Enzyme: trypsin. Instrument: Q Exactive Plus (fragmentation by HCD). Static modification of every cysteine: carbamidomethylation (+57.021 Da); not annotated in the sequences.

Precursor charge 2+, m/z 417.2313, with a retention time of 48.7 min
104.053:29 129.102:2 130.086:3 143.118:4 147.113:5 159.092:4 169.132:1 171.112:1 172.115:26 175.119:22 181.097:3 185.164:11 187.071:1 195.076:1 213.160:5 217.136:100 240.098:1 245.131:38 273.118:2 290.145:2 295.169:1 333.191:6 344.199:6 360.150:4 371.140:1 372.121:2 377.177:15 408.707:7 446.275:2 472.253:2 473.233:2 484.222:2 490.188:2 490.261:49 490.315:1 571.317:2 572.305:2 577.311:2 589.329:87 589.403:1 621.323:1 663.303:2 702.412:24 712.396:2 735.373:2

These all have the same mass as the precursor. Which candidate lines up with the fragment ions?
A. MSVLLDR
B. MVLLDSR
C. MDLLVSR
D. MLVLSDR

Option D. Compare the matched b and y ions: 3 for A, 6 for B, 3 for C and 9 for D.

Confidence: secure
Matched peaks: 217.136 (a2+); 589.329 (y5+); 490.261 (y4+); 245.131 (b2+); 104.053 (imm M); 702.412 (y6+); 175.119 (y1+); 377.177 (y3+); 185.164 (internal-LV-CO); 344.199 (b3+); 213.160 (internal-LV); 360.150 (y3-NH3+); 273.118 (y2-NH3+); 290.145 (y2+); 473.233 (y4-NH3+); 572.305 (y5-NH3+); 571.317 (y5-H2O+); 472.253 (y4-H2O+); 295.169 (y5++)